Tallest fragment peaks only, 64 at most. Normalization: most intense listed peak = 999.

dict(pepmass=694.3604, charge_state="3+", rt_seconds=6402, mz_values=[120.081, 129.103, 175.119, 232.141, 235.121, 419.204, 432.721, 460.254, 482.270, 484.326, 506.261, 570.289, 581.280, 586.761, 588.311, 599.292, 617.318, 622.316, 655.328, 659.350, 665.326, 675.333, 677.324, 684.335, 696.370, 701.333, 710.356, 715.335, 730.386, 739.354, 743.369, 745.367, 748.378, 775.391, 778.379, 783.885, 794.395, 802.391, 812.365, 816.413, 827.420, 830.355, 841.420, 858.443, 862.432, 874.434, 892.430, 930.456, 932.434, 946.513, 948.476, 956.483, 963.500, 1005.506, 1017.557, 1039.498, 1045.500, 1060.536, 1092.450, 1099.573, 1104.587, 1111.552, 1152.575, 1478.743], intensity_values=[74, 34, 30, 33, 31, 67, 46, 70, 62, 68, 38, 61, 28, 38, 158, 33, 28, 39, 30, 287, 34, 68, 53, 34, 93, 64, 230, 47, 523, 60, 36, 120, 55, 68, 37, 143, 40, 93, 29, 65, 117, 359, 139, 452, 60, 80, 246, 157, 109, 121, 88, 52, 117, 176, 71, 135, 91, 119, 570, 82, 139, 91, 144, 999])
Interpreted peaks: {"y1+ +R": 175.119, "y2+ +G": 232.141, "y4+ +VE": 460.254, "y5+ +Q": 588.311, "y6+ +A": 659.350, "y7+ +A": 730.386, "y8+ +Q": 858.443, "y9+ +F": 1005.506, "y10+ +F": 1152.575, "y13+ +PTQ": 1478.743, "y8-NH3+": 841.420, "int(PH)": 235.121, "int(PSPH)": 419.204, "imm(F)": 120.081}
Assignment: LAPSPHPTQFFQAAQVEGR
Conf.: 0.99
Modifications: none | Formula: C94H141N27O27 | Monoisotopic mass: 2080.0490 Da | Error: +5.0 ppm | Matched intensity: 40% | Protein: Myb family DNA-binding domain-containing protein (BN1205_034320, B9QGB3) | Species: Toxoplasma gondii | Neutral mass: 2080.059 Da | Residues the ladder does not order: L1-H6, P7-Q9, V16-E17

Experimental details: The study covers Homo sapiens and Toxoplasma gondii RH. The sample: strain: RH AP2XII-1 mAID / AP2XI-2 mAID; material: infected human foreskin fibroblast cells; genotype: AP2XII-1 and AP2XI-2 conditional double knockdown (auxin-inducible degron); treatment: indole-3-acetic acid (AP2 depletion); time: 48 h; medium: DMEM with 10% fetal bovine serum. Proteolysis was carried out with trypsin. The instrument in this experiment was Q Exactive HF.